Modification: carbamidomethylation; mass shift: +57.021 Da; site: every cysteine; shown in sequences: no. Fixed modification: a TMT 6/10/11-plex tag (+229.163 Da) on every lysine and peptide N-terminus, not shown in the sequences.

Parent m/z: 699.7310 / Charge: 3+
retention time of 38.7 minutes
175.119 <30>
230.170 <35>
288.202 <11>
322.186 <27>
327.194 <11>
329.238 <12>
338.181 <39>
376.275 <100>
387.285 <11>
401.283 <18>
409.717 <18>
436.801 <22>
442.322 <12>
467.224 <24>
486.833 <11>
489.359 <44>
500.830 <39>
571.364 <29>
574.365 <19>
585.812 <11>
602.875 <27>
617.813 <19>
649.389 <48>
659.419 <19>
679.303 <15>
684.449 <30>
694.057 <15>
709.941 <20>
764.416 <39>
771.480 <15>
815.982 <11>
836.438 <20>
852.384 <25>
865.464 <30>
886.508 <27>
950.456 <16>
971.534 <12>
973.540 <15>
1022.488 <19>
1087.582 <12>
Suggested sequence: KTLAQFGLTPDEYR
How sure: 0.99
Modified residues: only the fixed ones | Calculated mass: 2096.1672 Da | Precursor mass error: +1.9 ppm | Matched intensity: 36% | Bonds covered: 10 of 13 | Source protein: Transcriptional regulator (DQK91_08620, A0A6P1ZL39) | Protein positions: 80-93 | Protein's organism: Oceanidesulfovibrio marinus | Measured neutral mass: 2096.171 Da
Fragment assignments: 175.119 = y1, 338.181 = y2, 467.224 = y3, 679.303 = y5, 950.456 = y8, 401.283 = b3^2+, 436.801 = b4^2+, 500.830 = b5^2+, 574.365 = b6^2+, 602.875 = b7^2+, 659.419 = b8^2+, 709.941 = b9^2+, 815.982 = b11^2+, 694.057 = prec-17^3+, 230.170 = whole tag
Likely also present: VIELSDSNM(ox)TDCLK, charge 3, m/z 700.37; its peaks: 376.275 = y1, 442.322 = b2, 489.359 = y2, 571.364 = b3, 649.389 = y3, 684.449 = b4, 764.416 = y4, 771.480 = b5, 865.464 = y5, 886.508 = b6, 973.540 = b7, 1087.582 = b8

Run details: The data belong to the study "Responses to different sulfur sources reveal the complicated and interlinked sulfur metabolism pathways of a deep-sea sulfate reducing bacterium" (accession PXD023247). The sample comes from Oceanidesulfovibrio marinus. Sample conditions: run type: fraction series; strain: CS1; material: cells. Digestion protease: trypsin. Fragmentation: HCD; instrument: Q Exactive Plus.